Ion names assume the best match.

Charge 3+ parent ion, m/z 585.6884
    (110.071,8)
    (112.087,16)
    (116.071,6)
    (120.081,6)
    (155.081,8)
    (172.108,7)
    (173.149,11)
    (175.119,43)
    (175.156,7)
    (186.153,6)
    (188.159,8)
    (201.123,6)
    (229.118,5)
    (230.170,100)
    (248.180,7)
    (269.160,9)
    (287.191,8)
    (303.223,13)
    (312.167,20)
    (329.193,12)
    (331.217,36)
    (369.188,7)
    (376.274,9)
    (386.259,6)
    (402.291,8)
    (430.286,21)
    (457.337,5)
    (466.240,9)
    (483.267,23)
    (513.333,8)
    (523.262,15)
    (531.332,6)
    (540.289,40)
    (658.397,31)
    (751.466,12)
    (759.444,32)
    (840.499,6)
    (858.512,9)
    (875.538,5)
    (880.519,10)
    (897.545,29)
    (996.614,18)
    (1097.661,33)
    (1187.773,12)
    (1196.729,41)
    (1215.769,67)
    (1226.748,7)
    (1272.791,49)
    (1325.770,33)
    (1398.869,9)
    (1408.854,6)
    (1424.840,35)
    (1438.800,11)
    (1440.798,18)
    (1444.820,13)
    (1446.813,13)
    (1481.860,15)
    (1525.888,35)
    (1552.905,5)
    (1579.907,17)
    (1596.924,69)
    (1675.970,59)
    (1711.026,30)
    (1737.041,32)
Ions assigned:
175.119,y1
329.193,y3
483.267,y5
540.289,y6
897.545,y7
996.614,y8
1097.661,y9
1196.729,y10
1325.770,y11
1424.840,y12
331.217,b1
430.286,b2
658.397,b4
759.444,b5
858.512,b6
1215.769,b7
1272.791,b8
312.167,y3-NH3
369.188,y4-NH3
466.240,y5-NH3
523.262,y6-NH3
880.519,y7-NH3
840.499,b6-H2O
1408.854,b10-H2O
303.223,a1
402.291,a2
531.332,a3
1187.773,a7
155.081,internal GP
201.123,internal VT
229.118,internal VE
112.087,R-NH3 immonium
230.170,intact tag
Rank 1: (tmt)-TVEVTVK(tmt)GPGPGR (very strong, 99%)
Mods: a TMT 6/10/11-plex tag on the N-terminus and a TMT 6/10/11-plex tag on K7
Chemical formula: C72[13C]8H137N19[15N]2O22
Monoisotopic mass: 1754.0456 Da
Bonds covered: 10 of 12
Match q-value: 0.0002
Species: Staphylococcus aureus
Precursor neutral mass: 1754.043 Da
Residues whose order the peaks leave open: P9-G10, P11-G12

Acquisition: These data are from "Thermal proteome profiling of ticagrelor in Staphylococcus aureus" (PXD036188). This one is from Staphylococcus aureus. Sample conditions: tmt mix: ticagrelor doses and temperatures (2D thermal proteome profiling). Protein digestion was performed with trypsin. The measurements were made on Q Exactive.